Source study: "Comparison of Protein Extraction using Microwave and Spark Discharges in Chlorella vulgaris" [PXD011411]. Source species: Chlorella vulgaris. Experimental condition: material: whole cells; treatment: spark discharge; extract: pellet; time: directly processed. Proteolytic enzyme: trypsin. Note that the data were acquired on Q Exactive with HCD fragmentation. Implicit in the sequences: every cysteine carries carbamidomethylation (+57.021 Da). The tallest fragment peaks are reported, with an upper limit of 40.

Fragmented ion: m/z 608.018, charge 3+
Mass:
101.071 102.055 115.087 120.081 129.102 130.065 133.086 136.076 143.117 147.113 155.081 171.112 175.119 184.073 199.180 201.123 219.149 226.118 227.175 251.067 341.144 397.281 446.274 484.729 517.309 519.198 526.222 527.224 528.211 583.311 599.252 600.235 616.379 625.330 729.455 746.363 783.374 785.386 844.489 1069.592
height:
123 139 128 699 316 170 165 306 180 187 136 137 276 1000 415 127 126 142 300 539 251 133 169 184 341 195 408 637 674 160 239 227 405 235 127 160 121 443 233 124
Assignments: 101.071 -> immonium Q, 102.055 -> immonium E, 175.119 -> y1, 199.180 -> a2, 227.175 -> b2, 341.144 -> int ENP, 397.281 -> b4, 446.274 -> y4, 517.309 -> y5, 616.379 -> y6, 729.455 -> y7, 844.489 -> y8, 1069.592 -> y10
First choice: IIVAIENPQDIVAISAR
Confidence: confident
Modified residues: none
Calculated mass: 1821.0360 Da
Explained intensity: 27%
Stretches of unproven order: V3-A4, I5-N7, P8-Q9, I14-A16